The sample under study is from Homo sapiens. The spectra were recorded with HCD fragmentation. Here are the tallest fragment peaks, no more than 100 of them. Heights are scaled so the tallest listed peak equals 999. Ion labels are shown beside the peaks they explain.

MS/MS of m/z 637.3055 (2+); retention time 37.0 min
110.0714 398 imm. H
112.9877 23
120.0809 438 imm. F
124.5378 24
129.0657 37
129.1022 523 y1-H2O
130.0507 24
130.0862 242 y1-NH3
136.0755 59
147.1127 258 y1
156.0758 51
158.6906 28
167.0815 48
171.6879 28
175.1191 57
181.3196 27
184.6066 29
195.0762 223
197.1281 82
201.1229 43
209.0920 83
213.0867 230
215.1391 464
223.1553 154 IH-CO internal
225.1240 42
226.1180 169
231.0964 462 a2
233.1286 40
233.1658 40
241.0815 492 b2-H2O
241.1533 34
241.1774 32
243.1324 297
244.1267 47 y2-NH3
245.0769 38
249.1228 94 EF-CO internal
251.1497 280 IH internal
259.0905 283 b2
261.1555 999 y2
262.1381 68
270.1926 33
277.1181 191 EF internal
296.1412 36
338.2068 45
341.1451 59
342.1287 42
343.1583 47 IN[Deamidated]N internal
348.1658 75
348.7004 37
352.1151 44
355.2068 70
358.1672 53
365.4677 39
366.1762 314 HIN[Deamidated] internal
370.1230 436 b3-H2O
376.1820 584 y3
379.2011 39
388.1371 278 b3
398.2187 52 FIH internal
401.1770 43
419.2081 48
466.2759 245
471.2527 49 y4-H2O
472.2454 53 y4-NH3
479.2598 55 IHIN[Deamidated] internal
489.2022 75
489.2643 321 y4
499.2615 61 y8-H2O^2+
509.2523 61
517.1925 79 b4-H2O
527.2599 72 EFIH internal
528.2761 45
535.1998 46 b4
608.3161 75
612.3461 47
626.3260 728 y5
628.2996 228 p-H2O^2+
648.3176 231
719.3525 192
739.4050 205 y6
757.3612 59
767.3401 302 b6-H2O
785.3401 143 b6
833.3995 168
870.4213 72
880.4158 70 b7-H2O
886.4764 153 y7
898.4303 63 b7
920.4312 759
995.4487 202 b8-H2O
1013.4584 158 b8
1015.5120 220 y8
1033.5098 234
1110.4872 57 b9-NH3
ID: EEEFIHIN[Deamidated]NK
Conf.: very strong, 99%
PTMs: deamidation on N8; Calculated mass: 1272.5986 Da; Matched intensity: 65%; Observed mass: 1272.596 Da; Stretches of unproven order: none